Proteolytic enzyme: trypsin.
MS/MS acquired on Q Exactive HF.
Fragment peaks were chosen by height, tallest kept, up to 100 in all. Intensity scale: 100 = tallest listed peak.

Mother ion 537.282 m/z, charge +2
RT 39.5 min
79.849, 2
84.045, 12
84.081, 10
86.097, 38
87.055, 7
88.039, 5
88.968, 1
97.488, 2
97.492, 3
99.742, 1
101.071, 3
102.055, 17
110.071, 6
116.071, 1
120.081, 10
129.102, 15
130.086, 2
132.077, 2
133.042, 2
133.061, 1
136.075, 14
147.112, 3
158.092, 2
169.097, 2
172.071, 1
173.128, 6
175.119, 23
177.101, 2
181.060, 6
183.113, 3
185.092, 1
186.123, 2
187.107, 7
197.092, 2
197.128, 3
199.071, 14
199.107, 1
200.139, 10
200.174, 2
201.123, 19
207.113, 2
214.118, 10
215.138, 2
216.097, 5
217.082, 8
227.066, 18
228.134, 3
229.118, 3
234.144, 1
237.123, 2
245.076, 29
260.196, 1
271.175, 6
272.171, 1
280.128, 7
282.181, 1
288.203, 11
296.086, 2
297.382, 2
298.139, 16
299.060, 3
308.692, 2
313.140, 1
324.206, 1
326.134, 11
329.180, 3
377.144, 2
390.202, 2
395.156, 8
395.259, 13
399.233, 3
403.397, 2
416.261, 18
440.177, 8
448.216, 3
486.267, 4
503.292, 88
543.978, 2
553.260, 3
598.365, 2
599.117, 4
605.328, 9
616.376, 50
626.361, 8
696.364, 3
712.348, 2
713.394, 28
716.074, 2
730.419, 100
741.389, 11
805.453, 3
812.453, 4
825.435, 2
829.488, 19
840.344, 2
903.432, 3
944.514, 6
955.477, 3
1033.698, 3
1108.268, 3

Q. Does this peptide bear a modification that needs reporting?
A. None to report.

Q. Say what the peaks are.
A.
imm. E-H2O: 84.045
imm. L/I: 86.097
imm. N: 87.055
imm. D: 88.039
imm. Q: 101.071
a(1): 102.055
y(1)-NH3: 158.092
internal LS-CO: 173.128
y(1): 175.119
internal LS-H2O: 183.113
internal VN-CO: 186.123
internal NL-CO: 200.139
internal LS: 201.123
internal VN: 214.118
internal SQ: 216.097
a(2): 217.082
b(2)-H2O: 227.066
internal NL: 228.134
b(2): 245.076
y(2)-NH3: 271.175
y(2): 288.203
y(5)++: 308.692
b(3)-H2O: 326.134
internal LSQ: 329.180
y(3)-NH3: 399.233
y(3): 416.261
b(4)-H2O: 440.177
y(4)-NH3: 486.267
y(4): 503.292
b(5)-H2O: 553.260
y(5)-H2O: 598.365
y(5): 616.376
y(6)-NH3: 713.394
y(6): 730.419
y(7)-NH3: 812.453
y(7): 829.488
y(8): 944.514

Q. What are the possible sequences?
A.
* EDVNLSQIR [99%]

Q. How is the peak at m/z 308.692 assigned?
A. What appears at m/z 308.692 is y(5)++, namely the last 5 residues (LSQIR), charge 2+.

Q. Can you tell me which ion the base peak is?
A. That's y(6) at m/z 730.419, in other words the last 6 residues (NLSQIR), charge 1+.

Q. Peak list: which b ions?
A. b2.

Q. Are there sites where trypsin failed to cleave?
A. No.